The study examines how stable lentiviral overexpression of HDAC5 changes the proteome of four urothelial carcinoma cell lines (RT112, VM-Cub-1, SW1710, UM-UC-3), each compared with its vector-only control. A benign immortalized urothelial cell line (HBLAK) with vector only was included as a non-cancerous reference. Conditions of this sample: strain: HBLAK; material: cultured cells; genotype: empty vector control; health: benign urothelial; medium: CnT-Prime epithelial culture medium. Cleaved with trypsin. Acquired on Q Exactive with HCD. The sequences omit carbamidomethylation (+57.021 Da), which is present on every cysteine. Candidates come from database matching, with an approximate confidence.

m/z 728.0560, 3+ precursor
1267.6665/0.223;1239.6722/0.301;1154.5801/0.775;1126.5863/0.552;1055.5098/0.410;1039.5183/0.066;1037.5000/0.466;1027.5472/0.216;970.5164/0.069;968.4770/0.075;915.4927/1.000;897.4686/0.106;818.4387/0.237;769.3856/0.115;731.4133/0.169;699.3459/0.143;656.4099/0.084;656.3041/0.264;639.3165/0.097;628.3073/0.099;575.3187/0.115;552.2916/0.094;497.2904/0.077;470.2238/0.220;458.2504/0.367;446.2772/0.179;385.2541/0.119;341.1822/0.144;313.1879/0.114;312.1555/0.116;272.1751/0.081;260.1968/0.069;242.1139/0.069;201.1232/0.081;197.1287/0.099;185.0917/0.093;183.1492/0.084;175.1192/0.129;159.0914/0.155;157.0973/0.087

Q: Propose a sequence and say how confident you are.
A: [Gln->pyro-Glu]-QLSSSGRPTASVIPSGVEWIK (confidence 99%)

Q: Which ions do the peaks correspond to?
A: 260.1968 [y2], 446.2772 [y3], 575.3187 [y4], 731.4133 [y6], 818.4387 [y7], 915.4927 [y8], 458.2504 [y8^2+], 312.1555 [b3], 699.3459 [b7], 968.4770 [b10], 1055.5098 [b11], 1154.5801 [b12], 1267.6665 [b13], 970.5164 [y19-H2O^2+], 1027.5472 [y20-NH3^2+], 1037.5000 [b11-H2O], 197.1287 [a2], 1126.5863 [a12], 1239.6722 [a13], 157.0973 [int. GV], 185.0917 [int. PS], 201.1232 [int. LS], 242.1139 [int. PSG], 341.1822 [int. PSGV], 470.2238 [int. PSGVE], 656.3041 [int. PSGVEW], 159.0914 [Imm-W]

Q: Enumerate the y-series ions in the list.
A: y2, y3, y4, y6, y7 and y8.